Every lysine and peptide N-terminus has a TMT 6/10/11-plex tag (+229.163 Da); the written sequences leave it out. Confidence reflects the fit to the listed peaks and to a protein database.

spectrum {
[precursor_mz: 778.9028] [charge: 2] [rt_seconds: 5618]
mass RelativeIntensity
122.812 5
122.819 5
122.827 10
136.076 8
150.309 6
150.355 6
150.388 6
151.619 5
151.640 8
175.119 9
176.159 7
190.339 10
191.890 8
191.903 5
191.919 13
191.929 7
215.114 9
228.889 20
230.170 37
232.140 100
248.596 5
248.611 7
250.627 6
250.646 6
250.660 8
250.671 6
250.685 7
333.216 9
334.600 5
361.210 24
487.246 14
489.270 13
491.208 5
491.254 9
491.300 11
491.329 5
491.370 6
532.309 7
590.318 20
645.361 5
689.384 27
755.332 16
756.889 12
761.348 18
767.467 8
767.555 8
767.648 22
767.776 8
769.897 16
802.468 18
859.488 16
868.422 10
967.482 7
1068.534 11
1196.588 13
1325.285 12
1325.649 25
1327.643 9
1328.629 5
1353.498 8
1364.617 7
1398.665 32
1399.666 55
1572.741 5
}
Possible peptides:
  MQTVLGYSTDGR, high, 99%
Formula: C63[13C]4H110N17[15N]O22S
Matched intensity: 47%
Bonds covered: 8 of 11
Observed mass: 1555.791 Da
Fragment ions: {"y_1": 175.119, "y_2": 232.140, "y_7": 755.332, "y_8": 868.422, "y_9": 967.482, "y_10": 1068.534, "y_11": 1196.588, "b_1": 361.210, "b_2": 489.270, "b_3": 590.318, "b_4": 689.384, "b_5": 802.468, "b_6": 859.488, "b_10": 1325.649, "y_2-NH3": 215.114, "a_1": 333.216, "parent-H2O++": 769.897, "imm Y": 136.076, "cleaved tag": 230.170}

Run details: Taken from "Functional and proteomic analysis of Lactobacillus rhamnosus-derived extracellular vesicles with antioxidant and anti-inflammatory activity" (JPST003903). Organism(s): Lacticaseibacillus rhamnosus. Experimental condition: strain: BS-Pro-8 (KCTC 15876BP); material: bacterial vesicles (extracellular vesicles and cell-derived vesicles, pooled); method: TMT 6-plex, nano-LC C18, Orbitrap Exploris 480; tmt channels: extracellular vesicles and cell-derived vesicles. Proteins were proteolysed with trypsin. Note that fragmentation was by HCD.